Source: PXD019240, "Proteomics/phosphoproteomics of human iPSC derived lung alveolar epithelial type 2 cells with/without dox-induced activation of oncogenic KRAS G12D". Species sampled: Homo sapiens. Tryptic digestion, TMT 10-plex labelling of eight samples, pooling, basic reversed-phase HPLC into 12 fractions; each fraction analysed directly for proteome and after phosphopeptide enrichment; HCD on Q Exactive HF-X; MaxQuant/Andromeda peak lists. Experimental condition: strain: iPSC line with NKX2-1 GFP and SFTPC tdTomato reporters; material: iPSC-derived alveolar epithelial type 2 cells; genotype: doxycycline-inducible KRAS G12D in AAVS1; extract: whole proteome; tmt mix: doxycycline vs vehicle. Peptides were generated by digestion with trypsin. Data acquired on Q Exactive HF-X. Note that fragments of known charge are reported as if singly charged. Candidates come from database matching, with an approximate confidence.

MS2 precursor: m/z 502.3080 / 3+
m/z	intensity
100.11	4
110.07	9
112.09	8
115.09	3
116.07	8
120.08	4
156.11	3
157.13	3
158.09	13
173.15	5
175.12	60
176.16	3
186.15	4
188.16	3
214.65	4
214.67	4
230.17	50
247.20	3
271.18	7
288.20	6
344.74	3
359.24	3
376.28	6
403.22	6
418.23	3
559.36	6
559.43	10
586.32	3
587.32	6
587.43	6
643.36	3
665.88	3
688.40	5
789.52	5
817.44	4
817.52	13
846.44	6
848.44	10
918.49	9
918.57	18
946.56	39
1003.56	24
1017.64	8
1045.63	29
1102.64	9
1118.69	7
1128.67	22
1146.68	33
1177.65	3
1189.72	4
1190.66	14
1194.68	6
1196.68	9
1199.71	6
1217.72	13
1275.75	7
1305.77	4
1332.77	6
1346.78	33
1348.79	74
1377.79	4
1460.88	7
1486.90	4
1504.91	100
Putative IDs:
1. [TMT6plex]-K[TMT6plex]TEEVTALR	almost certain
Mods: a TMT 6/10/11-plex tag on the N-terminus and a TMT 6/10/11-plex tag on K1 | Monoisotopic mass: 1503.9026 Da | Error: -0.3 ppm | Explained intensity: 61% | Backbone bonds with an ion: 8 of 8 | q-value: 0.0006 | Species: Homo sapiens | Precursor neutral mass: 1503.902 Da
Peaks accounted for:
| m/z | ion |
|---|---|
| 1504.91 | p |
| 175.12 | y1 |
| 230.17 | tag ion |
| 946.56 | b4 |
| 1146.68 | b6 |
| 1045.63 | b5 |
| 1128.67 | b6-18 |
| 918.57 | a4 |
| 817.52 | b3 |
| 1217.72 | b7 |
| 158.09 | y1-17 |
| 559.43 | a1 |
| 918.49 | y8 |
| 1017.64 | a5 |
| 112.09 | imm R-17 |
| 1118.69 | a6 |
| 271.18 | y2-17 |
| 1199.71 | b7-18 |
| 587.43 | b1 |
| 288.20 | y2 |
| 559.36 | y5 |
| 789.52 | a3 |
| 688.40 | y6 |
| 1189.72 | a7 |
| 817.44 | y7 |
| 359.24 | y3 |
| 344.74 | b2^2 |